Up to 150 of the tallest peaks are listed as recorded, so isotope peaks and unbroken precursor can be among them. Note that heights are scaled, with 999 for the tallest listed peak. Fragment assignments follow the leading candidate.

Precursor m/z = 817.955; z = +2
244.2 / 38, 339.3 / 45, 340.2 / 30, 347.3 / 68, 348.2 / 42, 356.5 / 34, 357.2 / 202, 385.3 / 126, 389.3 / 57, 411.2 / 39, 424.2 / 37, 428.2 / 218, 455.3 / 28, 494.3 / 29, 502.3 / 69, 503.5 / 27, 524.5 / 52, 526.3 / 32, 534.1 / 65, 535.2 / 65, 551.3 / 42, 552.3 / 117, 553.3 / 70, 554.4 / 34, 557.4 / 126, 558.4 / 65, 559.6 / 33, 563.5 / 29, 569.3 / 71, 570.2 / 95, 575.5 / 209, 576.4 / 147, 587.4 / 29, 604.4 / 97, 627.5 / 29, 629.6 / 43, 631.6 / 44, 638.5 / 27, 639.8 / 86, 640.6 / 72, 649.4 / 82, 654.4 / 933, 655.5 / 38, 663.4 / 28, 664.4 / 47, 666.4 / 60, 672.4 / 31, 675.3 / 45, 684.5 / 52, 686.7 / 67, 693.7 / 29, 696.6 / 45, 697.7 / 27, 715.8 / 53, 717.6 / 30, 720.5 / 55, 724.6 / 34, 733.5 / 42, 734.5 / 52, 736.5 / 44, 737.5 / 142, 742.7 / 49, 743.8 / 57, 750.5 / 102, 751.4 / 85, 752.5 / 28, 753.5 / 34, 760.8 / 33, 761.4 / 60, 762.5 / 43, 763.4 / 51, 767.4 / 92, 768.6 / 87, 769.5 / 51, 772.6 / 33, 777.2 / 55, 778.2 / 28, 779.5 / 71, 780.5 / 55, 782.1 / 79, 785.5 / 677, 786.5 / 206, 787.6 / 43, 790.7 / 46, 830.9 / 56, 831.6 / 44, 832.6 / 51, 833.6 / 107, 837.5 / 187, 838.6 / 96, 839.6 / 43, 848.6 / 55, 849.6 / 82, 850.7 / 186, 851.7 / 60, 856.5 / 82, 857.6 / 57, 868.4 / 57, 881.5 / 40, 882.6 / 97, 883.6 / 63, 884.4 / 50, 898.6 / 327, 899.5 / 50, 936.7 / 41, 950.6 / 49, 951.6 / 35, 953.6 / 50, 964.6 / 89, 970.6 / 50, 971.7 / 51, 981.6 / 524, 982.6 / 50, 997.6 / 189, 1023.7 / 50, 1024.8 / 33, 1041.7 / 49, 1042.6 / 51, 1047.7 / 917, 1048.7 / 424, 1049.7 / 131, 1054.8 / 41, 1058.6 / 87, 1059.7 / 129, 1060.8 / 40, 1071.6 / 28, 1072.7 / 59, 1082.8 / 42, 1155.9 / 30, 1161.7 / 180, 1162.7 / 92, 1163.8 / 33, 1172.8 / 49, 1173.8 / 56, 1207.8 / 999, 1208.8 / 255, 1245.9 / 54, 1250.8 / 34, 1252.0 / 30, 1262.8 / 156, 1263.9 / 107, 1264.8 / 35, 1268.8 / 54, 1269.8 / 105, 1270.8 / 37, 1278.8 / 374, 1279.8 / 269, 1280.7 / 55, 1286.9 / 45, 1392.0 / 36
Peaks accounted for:
ion	m/z
y3 +PLR	385.3
y5 +GD	557.4
y6 +P	654.4
y7 +M	785.5
y8 +L	898.6
y9 +V	997.6
y11 +PI	1207.8
y11^2+	604.4
y12 +A	1278.8
b2 +NE	244.2
b3 +I	357.2
b4 +A	428.2
b6 +PI	638.5
b7 +V	737.5
b8 +L	850.7
b9 +M	981.6
b12 +PGD	1250.8
y7-H2O	767.4
b3-H2O	339.3
b4-NH3	411.2
b7-NH3	720.5
b8-H2O	832.6
b8-NH3	833.6
b9-NH3	964.6
y6 M+1	655.5
y7 M+1	786.5
b8 M+1	851.7
y8 M+1	899.5
b9 M+1	982.6
y11 M+1	1208.8
b12 M+1	1252.0
y12 M+1	1279.8
Suggested sequence: NEIAPIVLMPGDPLR, 0.99
Modified residues: none
Molecular formula: C73H123N19O21S
Monoisotopic mass: 1633.8862 Da
Bonds covered: 9 of 14
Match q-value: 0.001
Source protein: Uridine phosphorylase (deoD, Q601A5)
Location: 10-24
Protein's organism: Mesomycoplasma hyopneumoniae
Precursor neutral mass: 1633.895 Da
Residues whose order the peaks leave open: N1-E2, P5-I6, G11-D12, P13-R15

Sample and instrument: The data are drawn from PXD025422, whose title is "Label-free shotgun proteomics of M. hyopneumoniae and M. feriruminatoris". The study covers Mesomycoplasma hyopneumoniae 232 and Mycoplasma feriruminatoris. The sample: strain: 232; material: cells; medium: Hayflick medium without glucose with 0.5% sodium pyruvate; time: 48 h growth. The proteins underwent trypsin digestion. For these measurements the instrument was LTQ Orbitrap Velos and fragmentation was done by CID. Fragment m/z values are accurate only to about 0.5.